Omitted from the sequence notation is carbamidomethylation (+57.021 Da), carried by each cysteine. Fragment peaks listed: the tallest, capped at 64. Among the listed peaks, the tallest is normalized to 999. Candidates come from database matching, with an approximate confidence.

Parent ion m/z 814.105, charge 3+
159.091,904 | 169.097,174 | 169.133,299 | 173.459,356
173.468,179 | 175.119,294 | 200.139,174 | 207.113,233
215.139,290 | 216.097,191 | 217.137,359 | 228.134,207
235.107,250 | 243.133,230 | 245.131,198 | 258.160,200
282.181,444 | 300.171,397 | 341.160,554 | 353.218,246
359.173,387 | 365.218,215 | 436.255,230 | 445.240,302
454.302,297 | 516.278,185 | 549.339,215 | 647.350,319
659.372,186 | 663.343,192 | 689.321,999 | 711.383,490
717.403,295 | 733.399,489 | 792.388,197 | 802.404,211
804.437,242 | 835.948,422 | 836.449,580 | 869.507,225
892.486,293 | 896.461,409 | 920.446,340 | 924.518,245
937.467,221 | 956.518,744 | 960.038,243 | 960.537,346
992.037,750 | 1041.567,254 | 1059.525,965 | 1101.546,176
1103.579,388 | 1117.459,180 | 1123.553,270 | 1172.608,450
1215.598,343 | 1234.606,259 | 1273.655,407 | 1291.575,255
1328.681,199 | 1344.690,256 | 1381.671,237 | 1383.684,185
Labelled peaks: y7 = 659.372, y17^2 = 835.948, y18^2 +L = 892.486, y20^2 +GA = 956.518, y21^2 +A = 992.037, y22^2 +V = 1041.567, b3 +ATW = 359.173, y20-CH4SO^2 = 924.518, y21-CH4SO^2 = 960.038, b3-H2O = 341.160, internal-VAG = 228.134, imm(W) = 159.091, y17^2 M+1 = 836.449, y21-CH4SO^2 M+1 = 960.537
Rank 1: ATWVAGALGGVRPEVM(ox)GIGPVASTK (90%)
Modified residues: oxidation on M16
Formula: C108H178N30O32S
Intensity explained: 29%
Backbone bonds with an ion: 6 of 24
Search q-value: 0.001
Observed mass: 2439.293 Da
Specificity: one end was not made by the enzyme
Order not shown by the fragments: A1-W3, G6-A7, G9-I18, G19-K25

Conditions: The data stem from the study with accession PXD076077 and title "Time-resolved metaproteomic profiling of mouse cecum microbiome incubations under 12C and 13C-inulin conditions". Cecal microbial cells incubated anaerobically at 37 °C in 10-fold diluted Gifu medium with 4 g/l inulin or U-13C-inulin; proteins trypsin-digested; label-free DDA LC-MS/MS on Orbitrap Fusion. The sample was digested using trypsin. Data were collected with HCD fragmentation on Orbitrap Fusion.